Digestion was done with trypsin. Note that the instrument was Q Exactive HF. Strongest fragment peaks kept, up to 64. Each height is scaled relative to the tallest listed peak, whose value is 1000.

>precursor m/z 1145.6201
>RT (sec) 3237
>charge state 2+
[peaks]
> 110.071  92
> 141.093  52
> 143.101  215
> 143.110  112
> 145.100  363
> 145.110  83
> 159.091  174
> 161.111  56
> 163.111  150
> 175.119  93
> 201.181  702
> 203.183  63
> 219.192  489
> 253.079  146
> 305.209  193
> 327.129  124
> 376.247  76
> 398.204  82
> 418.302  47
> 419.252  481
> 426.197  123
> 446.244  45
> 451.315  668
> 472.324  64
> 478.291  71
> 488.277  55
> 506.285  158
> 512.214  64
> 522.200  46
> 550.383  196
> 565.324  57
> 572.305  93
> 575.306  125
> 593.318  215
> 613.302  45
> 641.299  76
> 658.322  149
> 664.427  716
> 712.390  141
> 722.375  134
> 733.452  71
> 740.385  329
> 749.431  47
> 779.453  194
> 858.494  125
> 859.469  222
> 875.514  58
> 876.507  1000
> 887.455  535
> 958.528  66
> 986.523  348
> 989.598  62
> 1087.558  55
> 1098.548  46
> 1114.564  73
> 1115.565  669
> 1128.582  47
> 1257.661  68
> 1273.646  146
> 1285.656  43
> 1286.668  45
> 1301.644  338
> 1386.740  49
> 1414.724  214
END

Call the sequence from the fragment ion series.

Since the precursor at m/z 1145.6201 has charge 2+, its neutral mass is 2289.226 Da.

With water plus a proton (19.018) as the starting point, the y ladder from the C-terminus reads:
y1 451.315: +432.297 = K(+304.21)
y2 550.383: +99.068 = V
y3 664.427: +114.044 = N
y4 779.453: +115.026 = maybe D
y5 876.507: +97.054 = P
y6 989.598: +113.091 = L/I
Subtracting the last y ion from MH+: 1300.63 = an unread stretch

The b series is read from the N-terminus and starts from a proton (1.007):
b1 419.252: +418.245 = N with the terminal +304.21
b2 506.285: +87.033 = S
b3 593.318: +87.033 = S
b4 740.385: +147.067 = F
b5 887.455: +147.070 = F
b6 986.523: +99.068 = V
b7 1115.565: +129.042 = E
b8 1301.644: +186.079 = W
b9 1414.724: +113.080 = L/I

Partial sequence: [+304.2054]-NSSFFVEWLP(115.026 Da)NVK[+304.2054]. I and L are not distinguished.

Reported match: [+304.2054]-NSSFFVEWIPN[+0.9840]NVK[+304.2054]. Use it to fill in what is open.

115.026 = N[+0.9840] (calculated 115.027)
Its calculated mass is 2289.225 Da, and the precursor gives 2289.226.

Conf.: very high, 98%
Fragment ions: y5 at 876.507 | y3 at 664.427 | b7 at 1115.565 | y1 at 451.315 | b5 at 887.455 | b1 at 419.252 | b6 at 986.523 | b8 at 1301.644 | b4 at 740.385 | b3 at 593.318 | b9 at 1414.724 | y2 at 550.383 | y4 at 779.453 | whole tag at 305.209 | imm W at 159.091 | b2 at 506.285 | a8 at 1273.646 | a4 at 712.390 | b4-H2O at 722.375 | b3-H2O at 575.306 | int. PN[+0.9840]N at 327.129 | int. PN[+0.9840]NV at 426.197 | a2 at 478.291 | a6 at 958.528 | y6 at 989.598 | a3 at 565.324 | b2-H2O at 488.277 | y9-NH3 at 1386.740